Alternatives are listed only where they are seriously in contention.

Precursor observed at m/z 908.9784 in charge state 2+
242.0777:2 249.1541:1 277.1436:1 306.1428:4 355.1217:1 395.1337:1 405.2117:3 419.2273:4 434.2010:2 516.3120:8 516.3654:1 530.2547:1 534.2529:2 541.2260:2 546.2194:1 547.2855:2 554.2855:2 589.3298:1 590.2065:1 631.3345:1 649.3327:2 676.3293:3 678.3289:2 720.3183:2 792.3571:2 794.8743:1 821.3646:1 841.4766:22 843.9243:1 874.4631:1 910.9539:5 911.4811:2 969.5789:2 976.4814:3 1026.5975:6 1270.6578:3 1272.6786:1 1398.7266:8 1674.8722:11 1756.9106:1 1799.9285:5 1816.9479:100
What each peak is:
| m/z | ion |
|---|---|
| 516.31 | y4 |
| 631.33 | y5 +D |
| 841.48 | y7 +PL |
| 969.58 | y8 +K |
| 1026.60 | y9 +G |
| 1270.66 | y11 +EN[+0.9840] |
| 1398.73 | y12 +Q |
| 1674.87 | y14 +YL |
| 306.14 | b3 +AAY |
| 419.23 | b4 +L |
| 547.29 | b5 +Q |
| 676.33 | b6 +E |
| 976.48 | b9 +N[+0.9840]GK |
| 530.25 | b5-NH3 |
| 1816.95 | prec |
| 405.21 | internal-YLQ |
| 534.25 | internal-YLQE |
| 554.29 | internal-PLDEV |
First choice: AAYLQEN[+0.9840]GKPLDEVLR
Est. probability: 0.99
Mods: deamidation on N7
Theoretical neutral mass: 1815.9367 Da
Protein: Annexin A1 (Anxa1, P10107)
Residues: 82-97
Measured neutral mass: 1815.942 Da
Stretches of unproven order: P10-L11, E13-R16

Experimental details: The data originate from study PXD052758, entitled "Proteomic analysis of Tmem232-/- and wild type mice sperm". organism=Mus musculus. Protein digestion was performed with trypsin. Instrument for these spectra: timsTOF Pro. Processing: isotope clusters collapsed and converted to charge 1; other peaks left as measured.